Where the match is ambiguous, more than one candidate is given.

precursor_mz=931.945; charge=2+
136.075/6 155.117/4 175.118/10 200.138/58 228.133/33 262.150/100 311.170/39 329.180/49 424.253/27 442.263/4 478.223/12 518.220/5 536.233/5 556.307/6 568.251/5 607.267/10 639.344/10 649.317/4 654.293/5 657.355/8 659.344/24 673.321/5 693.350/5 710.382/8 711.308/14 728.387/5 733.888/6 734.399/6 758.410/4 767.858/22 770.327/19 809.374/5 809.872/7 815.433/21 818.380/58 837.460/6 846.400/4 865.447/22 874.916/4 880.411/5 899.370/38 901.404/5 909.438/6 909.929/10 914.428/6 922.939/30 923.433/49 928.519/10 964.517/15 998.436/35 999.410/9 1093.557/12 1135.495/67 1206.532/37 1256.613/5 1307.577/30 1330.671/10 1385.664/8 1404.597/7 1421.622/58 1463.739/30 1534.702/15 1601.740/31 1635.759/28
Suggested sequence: (+57.02)-GITINTAHVEYETDSR
Assignment confidence: likely, 80%
Observed mass: 1861.875 Da
Identified fragments: 136.075 imm Y | 175.118 y1 | 200.138 a2 | 228.133 b2 | 262.150 y2 | 311.170 b3-H2O | 329.180 b3 | 424.253 b4-H2O | 442.263 b4 | 478.223 y4 | 556.307 b5 | 568.251 y9++ | 607.267 y5 | 639.344 b6-H2O | 654.293 y11++ | 657.355 b6 | 710.382 b7-H2O | 711.308 y12++ | 728.387 b7 | 767.858 y13++ | 770.327 y6 | 809.374 y14-H2O++ | 809.872 y14-NH3++ | 818.380 y14++ | 865.447 b8 | 874.916 y15++ | 899.370 y7 | 922.939 precursor-H2O++ | 923.433 precursor-NH3++ | 964.517 b9 | 998.436 y8 | 1093.557 b10 | 1135.495 y9 | 1206.532 y10 | 1256.613 b11 | 1307.577 y11 | 1385.664 b12 | 1404.597 y12-NH3 | 1421.622 y12 | 1534.702 y13 | 1601.740 b14 | 1635.759 y14

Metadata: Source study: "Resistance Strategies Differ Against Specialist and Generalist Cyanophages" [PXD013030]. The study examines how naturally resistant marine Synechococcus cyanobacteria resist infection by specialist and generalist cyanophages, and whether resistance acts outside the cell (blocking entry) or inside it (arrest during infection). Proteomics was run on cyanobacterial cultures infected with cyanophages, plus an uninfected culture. Sample conditions: organism: Synechococcus; treatment: cyanophage infection. The protease here was trypsin. Fragmentation: HCD; instrument: Q Exactive.